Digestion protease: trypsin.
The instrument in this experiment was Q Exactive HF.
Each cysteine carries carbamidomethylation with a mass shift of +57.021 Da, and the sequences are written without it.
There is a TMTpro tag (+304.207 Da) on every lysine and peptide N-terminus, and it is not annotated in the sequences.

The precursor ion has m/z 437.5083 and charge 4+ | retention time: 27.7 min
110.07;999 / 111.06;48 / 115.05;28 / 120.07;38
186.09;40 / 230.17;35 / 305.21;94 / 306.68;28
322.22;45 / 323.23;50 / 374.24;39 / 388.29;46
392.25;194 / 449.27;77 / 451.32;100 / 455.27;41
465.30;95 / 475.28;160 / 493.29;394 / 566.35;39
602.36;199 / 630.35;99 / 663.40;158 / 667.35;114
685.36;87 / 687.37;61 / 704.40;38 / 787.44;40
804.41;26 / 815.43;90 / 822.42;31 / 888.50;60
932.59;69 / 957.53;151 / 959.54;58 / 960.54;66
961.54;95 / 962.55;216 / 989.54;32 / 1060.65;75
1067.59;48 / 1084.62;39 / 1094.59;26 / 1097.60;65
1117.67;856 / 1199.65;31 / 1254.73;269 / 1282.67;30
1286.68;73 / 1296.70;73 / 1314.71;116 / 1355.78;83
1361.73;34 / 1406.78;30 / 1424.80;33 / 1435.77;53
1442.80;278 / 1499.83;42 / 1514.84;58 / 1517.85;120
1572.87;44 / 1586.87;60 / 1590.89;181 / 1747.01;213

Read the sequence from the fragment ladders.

The 4+ precursor ion, m/z 437.5083, has neutral mass 1746.004 Da.

Starting from water plus a proton (19.018), the y series reads from the C-terminus:
y1 451.32: +432.30 = K(+304.21)
y2 566.35: +115.03 = D
y3 663.40: +97.05 = P
y5 932.59: +269.19 = maybe L/I + R; order not shown
y6 1060.65: +128.06 = Q
y7 1117.67: +57.02 = G
y8 1254.73: +137.06 = H
y9 1355.78: +101.05 = T
Taking the last y ion from MH+ leaves 391.23 = S with the terminal +304.21

b ladder as read from the N-terminus, with a proton (1.007) as the base:
b1 392.25: +391.24 = S with the terminal +304.21
b2 493.29: +101.04 = T
b3 630.35: +137.06 = H
b4 687.37: +57.02 = G
b5 815.43: +128.06 = Q
b7 1084.62: +269.19 = maybe L/I + R; order not shown
b9 1296.70: +212.08 = maybe D + P; order not shown
Subtract the last b ion from the whole peptide (MH+, less water): 432.30 = K(+304.21)

So far the sequence reads STHGQ(269.19 Da)PDK, with masses in place of the unread parts.

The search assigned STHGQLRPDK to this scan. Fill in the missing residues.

The gap of 269.19 is LR, calculated 269.185.
Total: 1746.003 Da calculated, 1746.004 Da from the precursor.

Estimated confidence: secure
Assigned peaks:
- 451.32: y1
- 566.35: y2
- 663.40: y3
- 932.59: y5
- 1060.65: y6
- 1117.67: y7
- 1254.73: y8
- 1355.78: y9
- 392.25: b1
- 493.29: b2
- 630.35: b3
- 687.37: b4
- 815.43: b5
- 1084.62: b7
- 1296.70: b9
- 475.28: b2-18
- 306.68: b3-18(2+)
- 1067.59: b7-17
- 465.30: a2
- 602.36: a3
- 787.44: a5
- 1747.01: precursor
- 186.09: int. GQ
- 455.27: int. GQLR
- 110.07: immonium H
- 305.21: intact tag